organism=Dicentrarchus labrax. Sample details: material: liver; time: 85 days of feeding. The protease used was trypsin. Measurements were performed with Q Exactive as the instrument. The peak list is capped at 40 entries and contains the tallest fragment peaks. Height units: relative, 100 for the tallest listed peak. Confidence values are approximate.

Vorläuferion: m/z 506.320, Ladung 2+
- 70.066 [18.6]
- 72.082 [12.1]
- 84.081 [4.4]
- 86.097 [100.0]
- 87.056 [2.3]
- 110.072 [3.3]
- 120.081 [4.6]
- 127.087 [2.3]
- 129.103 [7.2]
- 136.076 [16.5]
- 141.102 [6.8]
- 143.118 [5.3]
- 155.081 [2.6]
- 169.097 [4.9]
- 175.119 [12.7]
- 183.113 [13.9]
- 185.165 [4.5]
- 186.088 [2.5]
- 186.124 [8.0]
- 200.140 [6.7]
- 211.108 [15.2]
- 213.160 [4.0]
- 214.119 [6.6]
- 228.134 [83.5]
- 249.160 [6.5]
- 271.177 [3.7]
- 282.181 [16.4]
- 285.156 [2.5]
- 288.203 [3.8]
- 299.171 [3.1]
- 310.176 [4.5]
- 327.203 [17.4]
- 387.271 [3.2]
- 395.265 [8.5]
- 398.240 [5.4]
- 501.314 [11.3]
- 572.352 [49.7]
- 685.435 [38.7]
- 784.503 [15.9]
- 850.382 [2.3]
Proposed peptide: LNVLANVIR
Probability: 99%
Theoretical neutral mass: 1010.6237 Da; Intensity explained: 77%; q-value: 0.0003; Residues the ladder does not order: L1-N2
Annotation:
175.119 → y1
288.203 → y2
387.271 → y3
501.314 → y4
572.352 → y5
685.435 → y6
784.503 → y7
228.134 → b2
327.203 → b3
271.177 → y2-NH3
211.108 → b2-NH3
310.176 → b3-NH3
200.140 → a2
185.165 → int(VL-CO)
186.088 → int(AN)
186.124 → int(NV-CO)
213.160 → int(VL)
214.119 → int(NV)
285.156 → int(ANV)
299.171 → int(LAN)
398.240 → int(NVLA)
72.082 → imm(V)
86.097 → imm(L/I)
87.056 → imm(N)